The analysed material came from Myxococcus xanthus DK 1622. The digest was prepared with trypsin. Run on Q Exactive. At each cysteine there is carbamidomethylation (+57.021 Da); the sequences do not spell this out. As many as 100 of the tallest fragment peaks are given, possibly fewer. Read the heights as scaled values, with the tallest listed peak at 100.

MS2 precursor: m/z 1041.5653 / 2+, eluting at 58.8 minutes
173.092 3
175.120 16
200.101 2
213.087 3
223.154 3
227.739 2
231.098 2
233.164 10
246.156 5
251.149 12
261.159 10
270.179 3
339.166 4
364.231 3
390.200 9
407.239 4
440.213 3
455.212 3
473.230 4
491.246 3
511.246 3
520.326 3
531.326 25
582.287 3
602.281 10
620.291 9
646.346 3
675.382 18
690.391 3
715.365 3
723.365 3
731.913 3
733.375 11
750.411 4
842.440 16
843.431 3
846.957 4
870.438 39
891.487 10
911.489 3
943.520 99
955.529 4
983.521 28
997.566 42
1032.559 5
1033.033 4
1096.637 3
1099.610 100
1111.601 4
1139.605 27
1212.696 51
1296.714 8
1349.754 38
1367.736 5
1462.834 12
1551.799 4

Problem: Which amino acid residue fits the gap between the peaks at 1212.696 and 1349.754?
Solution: The gap amounts to 137.058; the matching residue is histidine (H) at residue mass 137.059.

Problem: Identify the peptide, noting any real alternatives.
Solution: FLETELHLGVPSLDLTAAR (confidence 99%)

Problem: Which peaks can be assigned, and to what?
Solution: 173.092 internal TA; 175.120 y(1); 213.087 internal ET-H2O; 223.154 internal LH-CO; 231.098 internal ET; 233.164 a(2); 246.156 y(2); 251.149 internal LH; 261.159 b(2); 270.179 internal LGV; 364.231 internal LHL; 390.200 b(3); 407.239 internal HLGV; 491.246 b(4); 531.326 y(5); 602.281 b(5)-H2O; 620.291 b(5); 646.346 y(6); 675.382 y(13)^2+; 715.365 b(6)-H2O; 731.913 y(14)^2+; 733.375 b(6); 842.440 a(7); 846.957 y(16)^2+; 870.438 b(7); 911.489 y(17)^2+; 943.520 y(9); 955.529 a(8); 983.521 b(8); 1032.559 p-H2O^2+; 1033.033 p-NH3^2+; 1099.610 y(11); 1139.605 b(10); 1212.696 y(12); 1349.754 y(13); 1462.834 y(14); 1551.799 b(14)

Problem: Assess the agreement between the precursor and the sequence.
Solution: Taking 1041.5651 as the calculated m/z, the error equals +0.2 ppm.

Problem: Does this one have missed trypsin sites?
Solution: The peptide contains none.

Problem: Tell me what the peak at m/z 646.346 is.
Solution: m/z: 646.346 | Ion: y(6) | Description: the last 6 residues (DLTAAR), charge 1+